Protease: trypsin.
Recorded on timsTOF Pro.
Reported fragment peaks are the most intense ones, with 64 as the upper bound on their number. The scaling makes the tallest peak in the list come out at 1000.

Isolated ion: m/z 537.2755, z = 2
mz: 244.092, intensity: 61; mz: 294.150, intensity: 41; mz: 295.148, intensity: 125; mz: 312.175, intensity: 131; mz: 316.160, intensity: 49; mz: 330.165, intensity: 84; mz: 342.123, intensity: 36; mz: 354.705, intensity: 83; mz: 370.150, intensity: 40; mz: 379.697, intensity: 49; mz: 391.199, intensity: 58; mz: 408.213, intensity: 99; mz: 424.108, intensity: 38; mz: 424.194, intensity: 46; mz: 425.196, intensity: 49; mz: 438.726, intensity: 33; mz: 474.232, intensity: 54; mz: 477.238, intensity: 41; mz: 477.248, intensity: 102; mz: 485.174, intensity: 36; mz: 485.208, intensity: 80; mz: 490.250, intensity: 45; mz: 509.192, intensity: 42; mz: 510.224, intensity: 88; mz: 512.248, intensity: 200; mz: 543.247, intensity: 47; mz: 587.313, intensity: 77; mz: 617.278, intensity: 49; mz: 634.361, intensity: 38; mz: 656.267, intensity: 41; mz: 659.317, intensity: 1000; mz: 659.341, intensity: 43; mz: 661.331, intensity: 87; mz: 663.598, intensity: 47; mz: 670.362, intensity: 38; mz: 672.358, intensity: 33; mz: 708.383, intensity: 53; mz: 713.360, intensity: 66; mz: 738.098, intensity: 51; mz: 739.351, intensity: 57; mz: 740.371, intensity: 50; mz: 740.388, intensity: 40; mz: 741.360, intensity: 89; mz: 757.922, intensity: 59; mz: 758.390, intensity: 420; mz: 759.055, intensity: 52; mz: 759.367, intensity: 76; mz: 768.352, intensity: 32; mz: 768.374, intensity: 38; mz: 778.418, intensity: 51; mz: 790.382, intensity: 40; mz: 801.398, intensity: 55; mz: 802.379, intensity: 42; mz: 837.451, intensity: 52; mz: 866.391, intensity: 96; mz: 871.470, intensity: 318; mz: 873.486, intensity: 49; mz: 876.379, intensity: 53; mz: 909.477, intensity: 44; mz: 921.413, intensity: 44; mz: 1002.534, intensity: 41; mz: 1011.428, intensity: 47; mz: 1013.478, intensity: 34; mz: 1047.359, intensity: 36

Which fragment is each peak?
312.175  y_2
512.248  y_4
659.317  y_5
330.165  y_5(2+)
758.390  y_6
379.697  y_6(2+)
871.470  y_7
316.160  b_3
295.148  y_2-17
424.194  y_3-17
740.388  y_6-18
741.360  y_6-17
485.208  int. FAEH

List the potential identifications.
AMLVFAEHR - secure, 99%